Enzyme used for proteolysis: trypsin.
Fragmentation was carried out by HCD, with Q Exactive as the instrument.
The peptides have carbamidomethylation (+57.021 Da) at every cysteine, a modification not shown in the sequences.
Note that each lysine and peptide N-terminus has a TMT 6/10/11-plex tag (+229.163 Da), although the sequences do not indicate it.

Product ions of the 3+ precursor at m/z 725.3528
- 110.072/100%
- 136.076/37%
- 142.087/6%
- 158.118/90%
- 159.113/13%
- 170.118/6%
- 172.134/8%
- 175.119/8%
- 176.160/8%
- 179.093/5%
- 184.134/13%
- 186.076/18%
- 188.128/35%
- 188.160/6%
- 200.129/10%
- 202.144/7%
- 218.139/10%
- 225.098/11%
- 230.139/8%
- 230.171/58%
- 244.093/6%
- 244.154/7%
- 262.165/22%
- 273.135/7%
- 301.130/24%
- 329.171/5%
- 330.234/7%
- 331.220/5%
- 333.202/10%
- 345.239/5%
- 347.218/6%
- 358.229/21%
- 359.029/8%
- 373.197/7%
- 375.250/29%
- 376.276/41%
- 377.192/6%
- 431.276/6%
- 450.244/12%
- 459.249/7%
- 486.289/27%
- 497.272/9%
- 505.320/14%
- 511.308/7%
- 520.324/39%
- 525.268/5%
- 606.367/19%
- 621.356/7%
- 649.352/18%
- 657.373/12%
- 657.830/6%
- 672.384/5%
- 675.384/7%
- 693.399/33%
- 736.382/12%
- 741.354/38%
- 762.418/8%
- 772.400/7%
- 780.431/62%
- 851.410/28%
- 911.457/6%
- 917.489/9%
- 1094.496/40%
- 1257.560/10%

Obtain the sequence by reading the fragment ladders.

For precursor m/z 725.3528 and charge 3+: neutral mass 2173.037 Da.

y series read C-terminus first; origin at water plus a proton (19.018):
y1 376.276: +357.258 = K(+229.16)
y2 505.320: +129.044 = E
y3 606.367: +101.047 = T
y4 693.399: +87.032 = S
y5 780.431: +87.032 = S
y6 917.489: +137.058 = H
The whole peptide (MH+) lies 1256.55 above the last y ion, matching a stretch of undetermined residues

The b series goes from the N-terminus, and its starting value is a proton (1.007):
b1 358.229: +357.222 = Q with the terminal +229.16
b2 486.289: +128.060 = Q
b3 649.352: +163.063 = Y
b4 736.382: +87.030 = S
b5 851.410: +115.028 = D
b7 1094.496: +243.086 = a gap consistent with D + Q, or E + N, or G + W
b8 1257.560: +163.064 = Y

Partial sequence: QQYSD{243.086}YHSSTEK.

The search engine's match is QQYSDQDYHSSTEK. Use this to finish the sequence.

243.086: QD, 243.086 by calculation
Total: 2173.033 Da calculated, 2173.037 Da from the precursor.

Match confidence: 0.99
What each peak is:
110.072	immonium H
136.076	immonium Y
225.098	internal HS
230.171	intact tag
244.093	internal DQ
273.135	internal YH-CO
301.130	internal YH
330.234	a1
358.229	b1
376.276	y1
450.244	y6-H2O(2+)
459.249	y6(2+)
486.289	b2
505.320	y2
606.367	y3
621.356	a3
649.352	b3
675.384	y4-H2O
693.399	y4
736.382	b4
762.418	y5-H2O
780.431	y5
851.410	b5
917.489	y6
1094.496	b7
1257.560	b8